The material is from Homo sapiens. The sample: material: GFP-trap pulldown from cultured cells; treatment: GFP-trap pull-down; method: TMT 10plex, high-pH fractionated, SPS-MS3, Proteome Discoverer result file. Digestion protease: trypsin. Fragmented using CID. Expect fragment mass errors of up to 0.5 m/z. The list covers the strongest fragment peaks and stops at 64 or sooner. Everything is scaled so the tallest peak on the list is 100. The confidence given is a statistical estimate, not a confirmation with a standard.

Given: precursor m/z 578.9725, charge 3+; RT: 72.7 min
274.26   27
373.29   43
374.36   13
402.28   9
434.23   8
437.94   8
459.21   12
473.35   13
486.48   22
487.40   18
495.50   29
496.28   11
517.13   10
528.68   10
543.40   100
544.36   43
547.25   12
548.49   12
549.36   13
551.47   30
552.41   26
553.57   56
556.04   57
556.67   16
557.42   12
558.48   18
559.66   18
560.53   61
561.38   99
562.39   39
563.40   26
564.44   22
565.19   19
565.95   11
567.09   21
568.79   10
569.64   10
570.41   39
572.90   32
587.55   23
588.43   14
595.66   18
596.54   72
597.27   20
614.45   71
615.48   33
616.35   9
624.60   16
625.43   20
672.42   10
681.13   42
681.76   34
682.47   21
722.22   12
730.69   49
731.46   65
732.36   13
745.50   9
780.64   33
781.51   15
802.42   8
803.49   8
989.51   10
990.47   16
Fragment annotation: 274.26 is y2 | 373.29 is y6++ | 437.94 is b5++ | 551.47 is b7-H2O++ | 560.53 is b7++ | 681.13 is b9++ | 731.46 is b10++ | 745.50 is y6 | 990.47 is b6
Putative peptide: [TMT6plex]-M[Oxidation]FHTLDELQTVR
Confidence: 0.85
Next best: n/a
Modifications: a TMT 6/10/11-plex tag on the N-terminus and oxidation on M1
Monoisotopic mass: 1733.8973 Da
Error: -1.0 ppm
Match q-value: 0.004
Stretches of unproven order: M1-L5, L8-Q9, V11-R12